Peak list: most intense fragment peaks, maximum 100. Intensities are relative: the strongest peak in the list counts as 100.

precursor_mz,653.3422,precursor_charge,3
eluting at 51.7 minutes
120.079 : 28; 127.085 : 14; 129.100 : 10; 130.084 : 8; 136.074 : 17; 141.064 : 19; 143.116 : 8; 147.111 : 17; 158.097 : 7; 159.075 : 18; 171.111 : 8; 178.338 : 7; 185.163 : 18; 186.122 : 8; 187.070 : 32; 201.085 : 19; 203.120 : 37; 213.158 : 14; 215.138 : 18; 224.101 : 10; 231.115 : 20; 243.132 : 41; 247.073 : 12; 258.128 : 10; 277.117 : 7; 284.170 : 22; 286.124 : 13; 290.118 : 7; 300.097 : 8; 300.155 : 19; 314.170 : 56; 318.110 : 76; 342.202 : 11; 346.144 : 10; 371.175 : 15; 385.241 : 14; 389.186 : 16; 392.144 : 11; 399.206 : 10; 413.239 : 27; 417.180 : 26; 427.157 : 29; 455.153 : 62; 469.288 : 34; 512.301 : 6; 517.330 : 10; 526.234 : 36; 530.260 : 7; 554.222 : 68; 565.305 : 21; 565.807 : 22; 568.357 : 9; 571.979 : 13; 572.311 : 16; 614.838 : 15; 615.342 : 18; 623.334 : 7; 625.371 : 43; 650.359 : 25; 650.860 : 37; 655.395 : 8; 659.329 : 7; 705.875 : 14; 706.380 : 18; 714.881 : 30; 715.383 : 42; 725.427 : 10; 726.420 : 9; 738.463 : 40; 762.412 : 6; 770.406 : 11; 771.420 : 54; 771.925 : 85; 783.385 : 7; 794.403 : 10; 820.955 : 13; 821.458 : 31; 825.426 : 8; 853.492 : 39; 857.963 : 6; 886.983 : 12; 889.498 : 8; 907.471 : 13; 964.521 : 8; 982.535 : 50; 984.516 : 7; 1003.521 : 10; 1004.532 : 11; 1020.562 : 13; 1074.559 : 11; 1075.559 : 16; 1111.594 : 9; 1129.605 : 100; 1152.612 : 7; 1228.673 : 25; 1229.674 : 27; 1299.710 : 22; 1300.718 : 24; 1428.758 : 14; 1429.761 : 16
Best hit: ADMVIEAVFEDLGVK[Carbamidomethyl]HK
Confidence: very likely, 90%
Molecular formula: C87H140N22O27S
Intensity explained: 61%
Cleavages seen: 15 of 16
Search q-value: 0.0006
Species: Mus musculus
Neutral mass: 1957.005 Da
Assignments: 120.079 is immonium F; 130.084 is y(1)-NH3; 147.111 is y(1); 159.075 is a(2); 187.070 is b(2); 284.170 is y(2); 290.118 is a(3); 300.097 is b(3)-H2O; 300.155 is internal EAV; 314.170 is internal IEA; 318.110 is b(3); 342.202 is internal VIE; 346.144 is internal DMV; 389.186 is a(4); 392.144 is internal FED; 413.239 is internal VIEA; 417.180 is b(4); 469.288 is y(3); 530.260 is b(5); 565.305 is y(9)^2; 565.807 is y(9)^2 iso1; 568.357 is y(4); 614.838 is y(10)^2; 615.342 is y(10)^2 iso1; 625.371 is y(5); 650.359 is y(11)^2; 650.860 is y(11)^2 iso1; 705.875 is y(12)-H2O^2; 706.380 is y(12)-H2O^2 iso1; 714.881 is y(12)^2; 715.383 is y(12)^2 iso1; 738.463 is y(6); 762.412 is y(13)-H2O^2; 771.420 is y(13)^2; 771.925 is y(13)^2 iso1; 820.955 is y(14)^2; 853.492 is y(7); 964.521 is y(8)-H2O; 982.535 is y(8); 1111.594 is y(9)-H2O; 1129.605 is y(9); 1228.673 is y(10); 1229.674 is y(10) iso1; 1299.710 is y(11); 1300.718 is y(11) iso1; 1428.758 is y(12); 1429.761 is y(12) iso1

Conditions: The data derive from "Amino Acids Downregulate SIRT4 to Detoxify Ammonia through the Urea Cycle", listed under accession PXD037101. Organism(s): Mus musculus. The study asks how amino acids regulate ammonia removal and shows that SIRT4 removes lysine carbamylation from ornithine transcarbamylase (OTC K307) to inactivate it. These two runs are carbamyl-lysine-enriched peptide analyses of mouse liver, used to screen for carbamylated proteins. For digestion, trypsin was used. Instrument: Orbitrap Fusion Lumos (fragmentation by HCD).